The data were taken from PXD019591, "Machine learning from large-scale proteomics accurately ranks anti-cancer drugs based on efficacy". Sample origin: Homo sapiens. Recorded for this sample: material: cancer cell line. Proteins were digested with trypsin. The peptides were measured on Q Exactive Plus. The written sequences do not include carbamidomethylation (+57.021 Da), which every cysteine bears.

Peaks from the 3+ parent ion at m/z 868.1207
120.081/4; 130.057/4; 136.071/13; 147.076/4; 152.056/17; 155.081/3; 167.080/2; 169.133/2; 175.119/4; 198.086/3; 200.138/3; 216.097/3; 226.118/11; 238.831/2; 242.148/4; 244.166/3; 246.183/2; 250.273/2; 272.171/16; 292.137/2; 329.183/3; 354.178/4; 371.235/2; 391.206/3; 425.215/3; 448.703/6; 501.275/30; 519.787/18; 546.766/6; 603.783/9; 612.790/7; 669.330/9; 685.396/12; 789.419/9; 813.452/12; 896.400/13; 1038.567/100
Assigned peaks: 175.119 [y1], 501.275 [y4], 685.396 [y6], 813.452 [y7], 1038.567 [y9], 519.787 [y9^2], 155.081 [b2], 292.137 [b3], 391.206 [b4], 896.400 [b8], 448.703 [b8^2], 612.790 [b11^2], 669.330 [b12^2], 546.766 [b10-H2O^2], 603.783 [b11-H2O^2], 198.086 [internal TN-H2O], 216.097 [internal TN], 226.118 [internal PQ], 242.148 [internal LQ], 329.183 [internal LTN], 354.178 [internal PQQ], 425.215 [internal PQQA]
Call: PGHVS(+79.97)PLQLTNIQVPQQALPTQR
Conf.: 0.99
Modifications: phosphorylation on S5
Theoretical neutral mass: 2601.3428 Da
Matched intensity: 76%
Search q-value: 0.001
Protein match: MHC class II regulatory factor RFX1 (RFX1, P22670)
Protein positions: 155-177
Species: Homo sapiens
Residues the ladder does not order: P1-G2, S5-Q8, L9-N11, Q13-V14, P15-Q16, A18-L19, P20-Q22